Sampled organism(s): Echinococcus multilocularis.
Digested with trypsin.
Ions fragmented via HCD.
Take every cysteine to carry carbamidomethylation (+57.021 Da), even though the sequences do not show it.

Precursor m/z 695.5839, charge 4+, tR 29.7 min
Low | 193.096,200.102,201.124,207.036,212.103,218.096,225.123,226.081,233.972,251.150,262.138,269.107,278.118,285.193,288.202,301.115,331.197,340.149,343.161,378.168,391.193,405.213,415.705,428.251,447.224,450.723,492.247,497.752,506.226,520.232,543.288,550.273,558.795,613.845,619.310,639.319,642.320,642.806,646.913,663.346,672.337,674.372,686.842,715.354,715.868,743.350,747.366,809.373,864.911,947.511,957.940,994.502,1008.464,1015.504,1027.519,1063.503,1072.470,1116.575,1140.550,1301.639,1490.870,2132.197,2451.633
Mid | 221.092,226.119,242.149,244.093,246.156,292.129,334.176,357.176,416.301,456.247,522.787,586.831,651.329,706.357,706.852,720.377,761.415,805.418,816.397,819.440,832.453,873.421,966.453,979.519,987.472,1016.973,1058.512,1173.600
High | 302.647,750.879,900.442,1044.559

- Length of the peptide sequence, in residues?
  Residue count: 24.

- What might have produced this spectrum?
  1) IQDVYQTGENMAQQGHFASEEIRK - confident, 99%

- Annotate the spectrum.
  225.123 = b2-NH3; 242.149 = b2; 301.115 = int(GEN); 340.149 = b3-NH3; 343.161 = int(QDV); 357.176 = b3; 378.168 = int(DVY); 416.301 = y3; 428.251 = a4; 456.247 = b4; 492.247 = int(VYQT); 506.226 = int(QDVY); 550.273 = y9-NH3^2; 558.795 = y9^2; 619.310 = b5; 642.320 = y11-H2O^2; 651.329 = y11^2; 674.372 = y5; 706.357 = y12-H2O^2; 706.852 = y12-NH3^2; 715.354 = y12^2; 747.366 = b6; 750.879 = y13^2; 761.415 = y6; 816.397 = y14^2; 832.453 = y7; 864.911 = y15-NH3^2; 873.421 = y15^2; 957.940 = y17-NH3^2; 966.453 = y17^2; 979.519 = y8; 1008.464 = y18-NH3^2; 1016.973 = y18^2; 1116.575 = y9; 1173.600 = y10; 1301.639 = y11